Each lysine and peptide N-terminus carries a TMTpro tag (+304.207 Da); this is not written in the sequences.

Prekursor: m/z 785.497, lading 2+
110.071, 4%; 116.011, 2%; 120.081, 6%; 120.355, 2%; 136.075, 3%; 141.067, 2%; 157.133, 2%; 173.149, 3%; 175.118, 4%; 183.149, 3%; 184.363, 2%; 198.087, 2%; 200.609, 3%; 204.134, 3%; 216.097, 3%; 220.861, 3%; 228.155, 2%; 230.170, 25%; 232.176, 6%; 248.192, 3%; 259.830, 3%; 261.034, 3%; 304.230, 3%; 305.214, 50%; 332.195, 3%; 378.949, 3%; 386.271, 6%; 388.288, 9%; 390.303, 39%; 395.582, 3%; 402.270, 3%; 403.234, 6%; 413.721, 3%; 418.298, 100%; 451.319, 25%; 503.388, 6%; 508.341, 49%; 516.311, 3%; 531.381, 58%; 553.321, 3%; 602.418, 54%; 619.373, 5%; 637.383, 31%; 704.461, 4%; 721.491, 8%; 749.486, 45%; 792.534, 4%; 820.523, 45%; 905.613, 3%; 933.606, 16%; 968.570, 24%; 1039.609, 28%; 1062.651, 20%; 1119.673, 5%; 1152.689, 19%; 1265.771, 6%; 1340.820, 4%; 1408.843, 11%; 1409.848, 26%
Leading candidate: IIAFALEGK (prob. 99%)
Mods: only the fixed ones
Molecular formula: C62[13C]14H126N12[15N]4O18
Bond coverage: 8 of 8
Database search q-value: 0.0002
Precursor neutral mass: 1568.979 Da
Peak annotations:
| m/z | ion |
|---|---|
| 418.298 | b1 |
| 531.381 | b2 |
| 602.418 | b3 |
| 305.214 | cleaved tag |
| 508.341 | y2 |
| 749.486 | b4 |
| 820.523 | b5 |
| 390.303 | a1 |
| 637.383 | y3 |
| 1039.609 | y7 |
| 451.319 | y1 |
| 968.570 | y6 |
| 1062.651 | b7 |
| 1152.689 | y8 |
| 933.606 | b6 |
| 721.491 | a4 |
| 403.234 | internal IAFA |
| 503.388 | a2 |
| 120.081 | imm. F |
| 619.373 | y3-H2O |
| 1119.673 | b8 |
| 905.613 | a6 |
| 332.195 | internal IAF |

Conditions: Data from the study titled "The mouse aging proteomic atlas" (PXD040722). Organism: Mus musculus. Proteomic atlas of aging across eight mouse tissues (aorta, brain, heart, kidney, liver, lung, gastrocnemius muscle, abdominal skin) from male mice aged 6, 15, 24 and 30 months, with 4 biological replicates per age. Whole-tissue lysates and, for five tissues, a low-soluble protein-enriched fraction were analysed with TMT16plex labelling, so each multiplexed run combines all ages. The proteins had been digested by trypsin. Acquisition instrument: Orbitrap Fusion Lumos.